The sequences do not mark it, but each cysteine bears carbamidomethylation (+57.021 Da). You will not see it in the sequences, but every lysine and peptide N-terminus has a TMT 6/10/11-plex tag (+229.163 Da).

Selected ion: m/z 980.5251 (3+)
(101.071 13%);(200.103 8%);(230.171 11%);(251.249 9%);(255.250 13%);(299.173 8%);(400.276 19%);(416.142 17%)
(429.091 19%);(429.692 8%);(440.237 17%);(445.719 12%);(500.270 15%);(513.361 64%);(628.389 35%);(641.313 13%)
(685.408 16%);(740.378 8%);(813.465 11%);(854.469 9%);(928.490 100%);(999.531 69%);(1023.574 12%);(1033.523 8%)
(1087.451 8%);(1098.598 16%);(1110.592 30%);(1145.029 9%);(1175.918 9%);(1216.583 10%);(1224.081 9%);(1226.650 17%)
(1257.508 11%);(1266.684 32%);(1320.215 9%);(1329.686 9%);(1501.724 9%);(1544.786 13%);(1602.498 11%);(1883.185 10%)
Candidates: {"GILN(deam)GQDAVQAVNYGVSGILVSNHGAR": "secure"}
Formula: C124[13C]4H208N37[15N]O41
Monoisotopic mass: 2938.5464 Da
Precursor mass error: +2.4 ppm
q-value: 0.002
Neutral mass: 2938.553 Da
Fragment annotation: {"101.07": "imm(Q)", "200.10": "int QA", "230.17": "cleaved tag", "299.17": "int AVQ", "400.28": "b2", "416.14": "int N(deam)GQD", "440.24": "y4", "513.36": "b3", "628.39": "b4", "641.31": "y6", "685.41": "b5", "740.38": "y7", "813.47": "b6", "928.49": "b7", "999.53": "b8", "1023.57": "y10", "1098.60": "b9", "1110.59": "y11", "1226.65": "b10", "1266.68": "y13"}

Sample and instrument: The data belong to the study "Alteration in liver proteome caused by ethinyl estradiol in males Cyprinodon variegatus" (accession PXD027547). Derived from Cyprinodon variegatus. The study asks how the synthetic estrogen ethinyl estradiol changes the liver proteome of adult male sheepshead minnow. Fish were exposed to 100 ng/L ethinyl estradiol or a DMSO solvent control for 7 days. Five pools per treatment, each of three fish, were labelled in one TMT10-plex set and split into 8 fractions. Recorded for this sample: run type: fraction series; material: liver; sex: male; TMT mix: 5 ethinyl estradiol 100 ng/L pools and 5 solvent control (DMSO) pools; time: 7 days exposure. Peptides were produced with trypsin as the protease. Acquired on LTQ Orbitrap Elite.